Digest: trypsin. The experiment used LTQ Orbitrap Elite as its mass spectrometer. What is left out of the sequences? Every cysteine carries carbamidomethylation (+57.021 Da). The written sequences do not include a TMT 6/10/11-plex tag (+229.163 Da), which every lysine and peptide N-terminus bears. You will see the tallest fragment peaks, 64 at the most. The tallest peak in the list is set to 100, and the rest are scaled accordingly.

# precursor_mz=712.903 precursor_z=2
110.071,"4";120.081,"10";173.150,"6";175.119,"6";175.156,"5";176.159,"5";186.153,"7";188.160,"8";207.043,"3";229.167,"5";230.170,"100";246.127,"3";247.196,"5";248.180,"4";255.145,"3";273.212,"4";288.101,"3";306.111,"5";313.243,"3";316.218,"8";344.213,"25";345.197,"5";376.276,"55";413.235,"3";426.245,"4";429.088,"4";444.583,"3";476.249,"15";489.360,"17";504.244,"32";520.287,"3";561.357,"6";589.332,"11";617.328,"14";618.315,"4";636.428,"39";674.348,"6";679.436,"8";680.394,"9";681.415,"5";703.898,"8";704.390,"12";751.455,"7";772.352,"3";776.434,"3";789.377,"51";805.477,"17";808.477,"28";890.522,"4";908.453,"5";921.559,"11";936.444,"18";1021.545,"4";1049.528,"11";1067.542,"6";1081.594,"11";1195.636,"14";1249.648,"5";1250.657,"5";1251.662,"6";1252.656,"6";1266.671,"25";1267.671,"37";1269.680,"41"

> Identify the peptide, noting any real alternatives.
NCIGDFLK - very strong

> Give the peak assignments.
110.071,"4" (?);120.081,"10" (imm(F));173.150,"6" (?);175.119,"6" (?);175.156,"5" (?);176.159,"5" (?);186.153,"7" (?);188.160,"8" (?);207.043,"3" (?);229.167,"5" (?);230.170,"100" (tag ion);246.127,"3" (?);247.196,"5" (?);248.180,"4" (?);255.145,"3" (?);273.212,"4" (?);288.101,"3" (?);306.111,"5" (?);313.243,"3" (?);316.218,"8" (a1);344.213,"25" (b1);345.197,"5" (?);376.276,"55" (y1);413.235,"3" (?);426.245,"4" (?);429.088,"4" (?);444.583,"3" (?);476.249,"15" (a2);489.360,"17" (y2);504.244,"32" (b2);520.287,"3" (?);561.357,"6" (?);589.332,"11" (a3);617.328,"14" (b3);618.315,"4" (?);636.428,"39" (y3);674.348,"6" (b4);679.436,"8" (?);680.394,"9" (?);681.415,"5" (?);703.898,"8" (prec-H2O++);704.390,"12" (prec-NH3++);751.455,"7" (y4);772.352,"3" (b5-NH3);776.434,"3" (?);789.377,"51" (b5);805.477,"17" (?);808.477,"28" (y5);890.522,"4" (?);908.453,"5" (a6);921.559,"11" (y6);936.444,"18" (b6);1021.545,"4" (?);1049.528,"11" (b7);1067.542,"6" (?);1081.594,"11" (y7);1195.636,"14" (?);1249.648,"5" (?);1250.657,"5" (?);1251.662,"6" (?);1252.656,"6" (?);1266.671,"25" (?);1267.671,"37" (?);1269.680,"41" (?)

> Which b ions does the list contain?
b1, b2, b3, b4, b5, b6 and b7.

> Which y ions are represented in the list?
y1, y2, y3, y4, y5, y6 and y7.

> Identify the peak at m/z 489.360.
Ion y2 is the peak at m/z 489.360: the last 2 residues (LK), charge 1+.